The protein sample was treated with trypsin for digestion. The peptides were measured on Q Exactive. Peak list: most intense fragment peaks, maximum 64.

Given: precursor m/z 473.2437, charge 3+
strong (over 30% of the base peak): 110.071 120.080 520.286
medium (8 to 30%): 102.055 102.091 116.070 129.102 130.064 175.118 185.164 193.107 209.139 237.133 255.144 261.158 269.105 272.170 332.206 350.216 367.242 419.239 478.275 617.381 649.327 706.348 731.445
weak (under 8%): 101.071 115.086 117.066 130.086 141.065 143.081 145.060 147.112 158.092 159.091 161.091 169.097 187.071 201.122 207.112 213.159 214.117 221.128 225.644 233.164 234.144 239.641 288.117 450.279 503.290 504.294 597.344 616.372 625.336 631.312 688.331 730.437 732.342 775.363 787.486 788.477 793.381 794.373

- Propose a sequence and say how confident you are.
    HVLQFSGETFPR (confidence 99%)

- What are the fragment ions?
    101.071 immonium Q
  102.055 immonium E
  110.071 immonium H
  117.066 internal-SG-CO
  120.080 immonium F
  145.060 internal-SG
  158.092 y1-NH3+
  175.118 y1+
  185.164 internal-VL-CO
  187.071 internal-GE
  209.139 a2+
  213.159 internal-VL
  237.133 b2+
  239.641 b4++
  255.144 y2-NH3+
  272.170 y2+
  288.117 internal-GET
  332.206 b3-H2O+
  350.216 b3+
  419.239 y3+
  450.279 a4+
  478.275 b4+
  520.286 y4+
  597.344 a5+
  625.336 b5+
  631.312 y5-H2O+
  649.327 y5+
  688.331 y6-H2O+
  706.348 y6+
  775.363 y7-H2O+
  793.381 y7+